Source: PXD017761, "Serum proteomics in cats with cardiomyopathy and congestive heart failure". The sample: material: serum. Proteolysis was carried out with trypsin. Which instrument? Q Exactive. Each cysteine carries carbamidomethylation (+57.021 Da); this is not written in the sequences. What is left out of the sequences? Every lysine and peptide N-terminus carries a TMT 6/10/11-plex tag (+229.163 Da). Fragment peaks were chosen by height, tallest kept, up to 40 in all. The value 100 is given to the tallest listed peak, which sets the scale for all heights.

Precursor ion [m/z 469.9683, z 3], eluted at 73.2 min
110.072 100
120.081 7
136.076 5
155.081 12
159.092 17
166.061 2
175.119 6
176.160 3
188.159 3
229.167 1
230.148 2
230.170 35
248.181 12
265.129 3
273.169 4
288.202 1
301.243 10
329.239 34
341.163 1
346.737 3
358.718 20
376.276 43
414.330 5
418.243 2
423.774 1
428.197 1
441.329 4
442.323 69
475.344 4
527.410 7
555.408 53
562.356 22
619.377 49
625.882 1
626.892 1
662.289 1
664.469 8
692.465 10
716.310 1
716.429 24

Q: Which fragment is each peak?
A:
376.276: y1+ +K
562.356: y2+ +W
619.377: y3+ +G
716.429: y4+ +P
358.718: y4++
329.239: b1+ +V
442.323: b2+ +I
555.408: b3+ +I
692.465: b4+ +H
346.737: b4++
423.774: b6++ +PG
273.169: y2-NH3++
301.243: a1+
414.330: a2+
527.410: a3+
664.469: a4+
155.081: internal-PG
341.163: internal-PGW
110.072: immonium H
159.092: immonium W
230.170: whole tag

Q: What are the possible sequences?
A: VIIHPGWK
Estimated probability: 0.99
Close rivals: nothing close

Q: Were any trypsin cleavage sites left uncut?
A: Missed cleavages: none.

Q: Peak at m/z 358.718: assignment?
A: The signal at m/z 358.718 corresponds to y4++, namely the last 4 residues (PGWK), charge 2+.

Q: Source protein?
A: Complement C1s (C1S, A0ABI7YR20), residues 514 to 521.